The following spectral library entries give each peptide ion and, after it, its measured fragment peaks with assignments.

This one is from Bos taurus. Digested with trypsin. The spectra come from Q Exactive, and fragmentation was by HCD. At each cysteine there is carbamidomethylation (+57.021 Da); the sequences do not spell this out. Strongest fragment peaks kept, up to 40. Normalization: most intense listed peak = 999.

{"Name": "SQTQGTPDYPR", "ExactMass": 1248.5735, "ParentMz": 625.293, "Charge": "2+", "data": [[147.113, 186], [159.078, 105, "internal GT"], [171.076, 88], [174.076, 87], [175.119, 171, "y1+"], [181.060, 288], [198.089, 89, "b2-H2O+"], [199.071, 188, "b2-NH3+"], [210.129, 85], [216.098, 999, "b2+"], [217.286, 529], [217.313, 160], [225.096, 88], [230.114, 220, "internal QT"], [237.124, 193], [272.171, 355, "y2+"], [299.135, 156, "b3-H2O+"], [300.117, 91, "b3-NH3+"], [304.000, 154], [317.144, 184, "b3+"], [435.235, 530, "y3+"], [458.220, 122, "y8-H2O++"], [559.277, 118], [561.283, 230], [593.285, 344], [607.287, 141], [607.780, 97], [616.288, 235, "prec-H2O++"], [616.781, 107, "prec-NH3++"], [647.312, 999, "y5+"], [730.804, 107], [748.356, 219, "y6+"], [787.358, 123], [805.384, 977, "y7+"], [916.416, 220, "y8-NH3+"], [933.446, 441, "y8+"], [985.294, 92], [1016.474, 104, "y9-H2O+"], [1033.503, 171], [1034.485, 967, "y9+"]]}
How sure: near certain, 99%